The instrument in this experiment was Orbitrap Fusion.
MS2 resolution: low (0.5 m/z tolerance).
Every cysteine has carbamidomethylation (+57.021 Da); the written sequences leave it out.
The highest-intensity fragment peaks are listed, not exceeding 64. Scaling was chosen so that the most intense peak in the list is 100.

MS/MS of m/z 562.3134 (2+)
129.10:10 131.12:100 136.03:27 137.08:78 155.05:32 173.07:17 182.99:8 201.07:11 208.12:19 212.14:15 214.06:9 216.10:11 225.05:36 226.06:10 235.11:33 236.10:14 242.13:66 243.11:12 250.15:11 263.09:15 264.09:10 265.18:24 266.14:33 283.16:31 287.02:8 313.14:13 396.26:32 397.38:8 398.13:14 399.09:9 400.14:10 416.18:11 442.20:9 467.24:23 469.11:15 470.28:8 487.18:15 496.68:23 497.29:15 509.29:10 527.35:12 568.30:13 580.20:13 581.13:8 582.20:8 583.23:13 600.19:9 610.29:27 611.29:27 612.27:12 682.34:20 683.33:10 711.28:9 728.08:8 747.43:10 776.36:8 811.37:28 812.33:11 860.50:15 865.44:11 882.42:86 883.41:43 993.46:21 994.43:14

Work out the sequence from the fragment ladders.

A neutral mass of 1122.612 Da follows from the precursor at m/z 562.3134 with charge 2+.

In the y series, reading runs from the C-terminus and begins at water plus a proton (19.018):
y(n) 155.05: +136.03 = a gap, left open
y(n) 283.16: +128.11 = K/Q
y(n) 396.26: +113.10 = L/I
y(n) 467.24: +70.98 = A
y(n) 568.30: +101.06 = T
y(n) 682.34: +114.04 = N
y(n) 811.37: +129.03 = E
y(n) 882.42: +71.05 = A
Whole peptide (MH+) minus the last y ion: 241.20 = tentatively K/Q + L/I, order unknown

b series, N-terminal end first, starting from the mass of a proton (1.007):
b2 242.13: +241.12 = tentatively K/Q + L/I, order unknown
b3 313.14: +71.01 = A
b4 442.20: +129.06 = E

That gives (241.12 Da)AENTAL(K/Q)(136.03 Da); these steps do not settle the rest. L = Leu or Ile.

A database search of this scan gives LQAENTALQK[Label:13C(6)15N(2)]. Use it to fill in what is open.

241.12 Da is LQ, whose residues add up to 241.143.
136.03 Da is K[Label:13C(6)15N(2)], whose residues add up to 136.109.
Calculated mass 1122.612 Da; observed 1122.612 Da.

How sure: 99%
Fragment ions: y1-H2O = 137.08; y1 = 155.05; a2 = 214.06; b2-NH3 = 225.05; b2 = 242.13; y2-H2O = 265.18; y2-NH3 = 266.14; y2 = 283.16; b3 = 313.14; y3 = 396.26; y3 iso1 = 397.38; b4 = 442.20; y4 = 467.24; y5 = 568.30; y6 = 682.34; y6 iso1 = 683.33; b7-NH3 = 711.28; y7 = 811.37; y7 iso1 = 812.33; y8-NH3 = 865.44; y8 = 882.42; y8 iso1 = 883.41; y9-NH3 = 993.46; y9-NH3 iso1 = 994.43